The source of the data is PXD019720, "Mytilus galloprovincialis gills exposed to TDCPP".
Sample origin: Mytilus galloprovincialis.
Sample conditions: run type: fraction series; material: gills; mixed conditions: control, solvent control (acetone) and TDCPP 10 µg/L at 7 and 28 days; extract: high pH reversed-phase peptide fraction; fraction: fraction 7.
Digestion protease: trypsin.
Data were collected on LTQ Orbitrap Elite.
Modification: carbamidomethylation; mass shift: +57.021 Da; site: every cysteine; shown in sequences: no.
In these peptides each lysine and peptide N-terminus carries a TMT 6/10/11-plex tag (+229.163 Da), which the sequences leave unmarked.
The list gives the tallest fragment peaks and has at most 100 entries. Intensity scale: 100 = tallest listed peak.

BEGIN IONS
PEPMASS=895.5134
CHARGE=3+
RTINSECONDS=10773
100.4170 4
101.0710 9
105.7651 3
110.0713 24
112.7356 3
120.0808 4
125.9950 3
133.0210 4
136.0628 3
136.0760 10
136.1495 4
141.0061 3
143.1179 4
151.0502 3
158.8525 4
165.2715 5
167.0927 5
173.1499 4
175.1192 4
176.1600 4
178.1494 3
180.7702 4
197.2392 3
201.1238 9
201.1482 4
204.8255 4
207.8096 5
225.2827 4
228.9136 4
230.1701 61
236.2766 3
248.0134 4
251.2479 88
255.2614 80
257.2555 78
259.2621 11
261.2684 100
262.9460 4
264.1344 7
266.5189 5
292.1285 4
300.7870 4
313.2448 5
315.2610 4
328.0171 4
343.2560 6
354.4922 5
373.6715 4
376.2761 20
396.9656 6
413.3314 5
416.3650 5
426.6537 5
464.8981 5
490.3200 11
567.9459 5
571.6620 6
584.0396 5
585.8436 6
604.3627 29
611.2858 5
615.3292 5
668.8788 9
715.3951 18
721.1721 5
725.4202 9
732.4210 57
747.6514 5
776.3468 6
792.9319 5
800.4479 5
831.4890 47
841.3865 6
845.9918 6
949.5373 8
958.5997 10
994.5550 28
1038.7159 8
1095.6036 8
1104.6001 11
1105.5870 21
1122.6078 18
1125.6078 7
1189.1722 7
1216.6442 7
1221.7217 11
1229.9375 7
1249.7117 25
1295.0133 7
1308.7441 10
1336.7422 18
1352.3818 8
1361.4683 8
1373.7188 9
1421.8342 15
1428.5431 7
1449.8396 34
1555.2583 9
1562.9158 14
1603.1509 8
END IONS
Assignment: LKEEYQSLIQYVQNNK
Reliability: almost certain
Not ruled out: nothing close
PTMs: only the fixed ones
Monoisotopic mass: 2683.5154 Da
Precursor error: +1.1 ppm
Share of listed intensity explained: 39%
Bond coverage: 12 of 15
Precursor neutral mass: 2683.518 Da
Labelled peaks: imm(Q) 101.0710; imm(Y) 136.0760; intact tag 230.1701; a1 315.2610; b1 343.2560; y1 376.2761; y2 490.3200; y3 604.3627; b7(2+) 668.8788; y4-17 715.3951; b8(2+) 725.4202; y4 732.4210; y5 831.4890; b10(2+) 845.9918; b4 958.5997; y6 994.5550; y7-17 1105.5870; y7 1122.6078; a6 1221.7217; b6 1249.7117; b7 1336.7422; a8 1421.8342; b8 1449.8396; b9 1562.9158